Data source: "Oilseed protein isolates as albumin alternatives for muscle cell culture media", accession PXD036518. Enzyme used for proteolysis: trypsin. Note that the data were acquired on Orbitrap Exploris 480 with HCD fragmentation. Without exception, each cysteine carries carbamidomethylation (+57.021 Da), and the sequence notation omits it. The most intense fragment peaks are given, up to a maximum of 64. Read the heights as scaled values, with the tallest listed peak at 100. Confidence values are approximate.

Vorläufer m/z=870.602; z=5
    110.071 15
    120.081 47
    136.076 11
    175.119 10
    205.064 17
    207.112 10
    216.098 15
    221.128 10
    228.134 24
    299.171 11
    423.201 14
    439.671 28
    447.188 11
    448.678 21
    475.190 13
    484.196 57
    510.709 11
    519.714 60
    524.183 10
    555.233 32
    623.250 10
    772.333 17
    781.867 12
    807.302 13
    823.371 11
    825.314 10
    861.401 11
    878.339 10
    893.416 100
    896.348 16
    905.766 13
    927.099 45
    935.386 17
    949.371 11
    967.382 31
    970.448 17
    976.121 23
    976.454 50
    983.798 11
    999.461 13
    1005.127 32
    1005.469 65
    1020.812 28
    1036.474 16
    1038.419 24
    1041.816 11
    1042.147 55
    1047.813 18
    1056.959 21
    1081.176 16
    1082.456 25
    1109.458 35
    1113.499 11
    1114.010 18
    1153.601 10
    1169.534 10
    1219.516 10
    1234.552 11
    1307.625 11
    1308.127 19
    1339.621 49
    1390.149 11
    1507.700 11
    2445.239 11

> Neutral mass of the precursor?
Take the m/z, subtract 1.00728, multiply what remains by 5, and you get 4347.974 Da.

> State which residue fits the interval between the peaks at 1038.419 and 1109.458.
The difference is 71.039, which corresponds to alanine (A), residue mass 71.037.

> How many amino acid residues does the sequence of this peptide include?
Its length is 38 residues.

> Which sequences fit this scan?
M[Oxidation]GTSMVDSAAAAVQSFTPINQIHQHLCAFHFYAYDM[Oxidation]TR - 0.98

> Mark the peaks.
175.119 [y1], 423.201 [y3], 772.333 [y6], 935.386 [y7], 1082.456 [y8], 1219.516 [y9], 1056.959 [y16^2+], 1113.499 [y17^2+], 1234.552 [y19^2+], 823.371 [y19^3+], 1339.621 [y21^2+], 893.416 [y21^3+], 1390.149 [y22^2+], 927.099 [y22^3+], 976.121 [y23^3+], 1005.127 [y24^3+], 1047.813 [y25^3+], 205.064 [b2], 524.183 [b5], 623.250 [b6], 825.314 [b8], 896.348 [b9], 967.382 [b10], 1038.419 [b11], 1109.458 [b12], 1307.625 [y21-64^2+], 807.302 [b8-18], 878.339 [b9-18], 949.371 [b10-18], 216.098 [int(QS)], 228.134 [int(VQ)], 299.171 [int(AVQ)], 110.071 [H immonium], 120.081 [F immonium], 136.076 [Y immonium], 976.454 [y23^3+ 13C], 1005.469 [y24^3+ 13C], 1114.010 [y17^2+ 13C], 1308.127 [y21-64^2+ 13C]

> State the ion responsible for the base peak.
m/z 893.416, ion y21^3+, the last 21 residues (PINQIHQHLCAFHFYAYDMTR), charge 3+.